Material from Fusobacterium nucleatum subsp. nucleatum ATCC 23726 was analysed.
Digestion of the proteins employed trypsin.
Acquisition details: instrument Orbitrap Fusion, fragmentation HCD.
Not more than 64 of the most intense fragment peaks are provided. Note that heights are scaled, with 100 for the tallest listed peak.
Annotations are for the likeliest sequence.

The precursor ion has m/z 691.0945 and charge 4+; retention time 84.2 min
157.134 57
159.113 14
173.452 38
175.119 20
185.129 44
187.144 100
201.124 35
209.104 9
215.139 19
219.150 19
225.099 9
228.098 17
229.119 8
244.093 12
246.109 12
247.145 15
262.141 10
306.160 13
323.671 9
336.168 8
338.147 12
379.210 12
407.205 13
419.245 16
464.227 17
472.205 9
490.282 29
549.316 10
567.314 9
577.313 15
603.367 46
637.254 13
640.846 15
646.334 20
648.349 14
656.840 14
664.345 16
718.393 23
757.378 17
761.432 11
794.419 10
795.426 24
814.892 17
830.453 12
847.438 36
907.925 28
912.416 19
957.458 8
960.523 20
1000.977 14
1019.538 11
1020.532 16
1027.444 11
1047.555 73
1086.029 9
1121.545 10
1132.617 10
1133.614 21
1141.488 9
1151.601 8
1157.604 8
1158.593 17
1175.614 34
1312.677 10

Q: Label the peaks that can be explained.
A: 175.119 y1 +R; 306.160 y2 +M; 419.245 y3 +L; 490.282 y4 +A; 603.367 y5 +I; 718.393 y6 +D; 847.438 y7 +E; 960.523 y8 +I; 1047.555 y9 +S; 1175.614 y10 +Q; 1312.677 y11 +H; 656.840 y11^2+; 757.378 y14^2+ +GGS; 814.892 y15^2+ +D; 907.925 y17^2+ +GE; 957.458 y18^2+ +V; 1000.977 y19^2+ +S; 1086.029 y21^2+ +GI; 1121.545 y22^2+ +A; 185.129 b2 +IA; 648.349 b7; 761.432 b8 +I; 1157.604 y10-H2O; 1158.593 y10-NH3; 830.453 b9-H2O; 157.134 a2; 201.124 IS internal; 209.104 HA internal; 225.099 SH internal; 229.119 DI internal; 336.168 PTH internal; 379.210 HAGI internal; 407.205 APTH internal; 464.227 PTHAG internal; 577.313 PTHAGI internal

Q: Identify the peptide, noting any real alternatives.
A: IAPTHAGISVGEDGGSHQSIEDIALMR 99%

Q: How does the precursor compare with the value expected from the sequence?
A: The mass error is -0.4 ppm, as the calculated m/z is 691.0948.

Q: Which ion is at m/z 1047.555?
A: The annotation at m/z 1047.555 is y9, which stands for the last 9 residues (SIEDIALMR), charge 1+.

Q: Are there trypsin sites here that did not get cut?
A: The peptide contains none.